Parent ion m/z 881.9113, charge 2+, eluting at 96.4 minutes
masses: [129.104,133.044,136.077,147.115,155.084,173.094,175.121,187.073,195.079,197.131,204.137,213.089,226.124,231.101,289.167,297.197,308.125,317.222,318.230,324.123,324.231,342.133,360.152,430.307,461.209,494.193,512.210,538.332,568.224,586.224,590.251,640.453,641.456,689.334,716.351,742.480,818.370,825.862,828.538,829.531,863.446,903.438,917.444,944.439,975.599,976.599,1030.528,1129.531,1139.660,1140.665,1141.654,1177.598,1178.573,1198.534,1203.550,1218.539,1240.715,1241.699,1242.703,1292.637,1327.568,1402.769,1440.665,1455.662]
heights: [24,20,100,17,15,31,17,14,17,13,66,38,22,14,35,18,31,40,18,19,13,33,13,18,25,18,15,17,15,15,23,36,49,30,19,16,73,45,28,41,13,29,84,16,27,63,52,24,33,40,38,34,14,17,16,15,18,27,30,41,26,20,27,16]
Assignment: SGYYDFLVEVEGDNR (confidence 99%)
PTMs: none; Theoretical neutral mass: 1761.7846 Da; Explained intensity: 31%; Cleavages seen: 11 of 14; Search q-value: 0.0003; Species: Homo sapiens; Observed mass: 1761.808 Da; Peptide ends: one end was not made by the enzyme; Residues whose order the peaks leave open: S1-Y3, G12-D13
What each peak is: imm Y 136.077, y1 175.121, y2 289.167, b3 308.125, y4 461.209, b5 586.224, y5 590.251, y6 689.334, y7 818.370, y8 917.444, y9 1030.528, y10 1177.598, y11 1292.637, y12 1455.662

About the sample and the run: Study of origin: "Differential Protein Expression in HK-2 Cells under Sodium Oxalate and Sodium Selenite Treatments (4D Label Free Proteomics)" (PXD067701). Organism: Homo sapiens. Conditions of this sample: strain: HK-2; material: cells; treatment: sodium oxalate. Digestion of the proteins employed trypsin. The instrument was Q Exactive, and the fragmentation method was HCD.